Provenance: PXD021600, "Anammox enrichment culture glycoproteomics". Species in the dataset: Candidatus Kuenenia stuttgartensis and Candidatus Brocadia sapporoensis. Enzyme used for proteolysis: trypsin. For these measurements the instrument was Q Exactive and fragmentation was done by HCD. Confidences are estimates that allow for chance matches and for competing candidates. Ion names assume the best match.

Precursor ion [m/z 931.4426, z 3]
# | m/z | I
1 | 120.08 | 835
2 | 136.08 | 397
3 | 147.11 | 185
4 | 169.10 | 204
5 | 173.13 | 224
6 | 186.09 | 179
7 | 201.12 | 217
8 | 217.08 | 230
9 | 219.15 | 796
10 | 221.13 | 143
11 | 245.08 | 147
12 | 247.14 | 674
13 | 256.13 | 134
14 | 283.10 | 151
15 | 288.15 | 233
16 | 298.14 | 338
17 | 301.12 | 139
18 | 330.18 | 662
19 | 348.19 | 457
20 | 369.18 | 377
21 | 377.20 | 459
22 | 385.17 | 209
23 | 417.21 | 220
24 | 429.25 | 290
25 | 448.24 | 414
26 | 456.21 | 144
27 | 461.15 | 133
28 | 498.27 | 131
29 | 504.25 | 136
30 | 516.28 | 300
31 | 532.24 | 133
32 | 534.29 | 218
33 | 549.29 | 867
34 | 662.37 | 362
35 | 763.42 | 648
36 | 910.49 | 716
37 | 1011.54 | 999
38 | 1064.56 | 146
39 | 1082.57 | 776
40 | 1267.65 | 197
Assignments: {"y1 +K": 147.11, "y3 +TE": 377.20, "y4 +A": 448.24, "y5 +T": 549.29, "y6 +I": 662.37, "y7 +T": 763.42, "y8 +F": 910.49, "y9 +T": 1011.54, "y10 +A": 1082.57, "y12 +GQ": 1267.65, "b2 +FV": 247.14, "b3 +T": 348.19, "b5 +VS": 534.29, "y10-H2O": 1064.56, "b3-H2O": 330.18, "b4-H2O": 429.25, "b5-H2O": 516.28, "a2": 219.15, "PA internal": 169.10, "VT-CO internal": 173.13, "GQ internal": 186.09, "VT internal": 201.12, "TD internal": 217.08, "DE internal": 245.08, "SPA internal": 256.13, "TVS internal": 288.15, "PAE internal": 298.14, "DGQ internal": 301.12, "PAEA internal": 369.18, "SPAE internal": 385.17, "TDED internal": 461.15, "PAEAY internal": 532.24, "immonium F": 120.08, "immonium Y": 136.08}
First choice: FVTVSPAEAYTDEDGQATFTITATEK
Confidence: 0.99
Mods: none | Chemical formula: C123H186N28O46 | Intensity explained: 93% | Cleavages seen: 13 of 25 | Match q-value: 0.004 | Protein match: Big-1 domain-containing protein (BIY37_01210, A0A1V6M312) | Position in protein: 11-36 | Neutral mass: 2791.306 Da | Order taken from the database: F1-V2, V4-S5, P6-D14, G15-Q16, T24-E25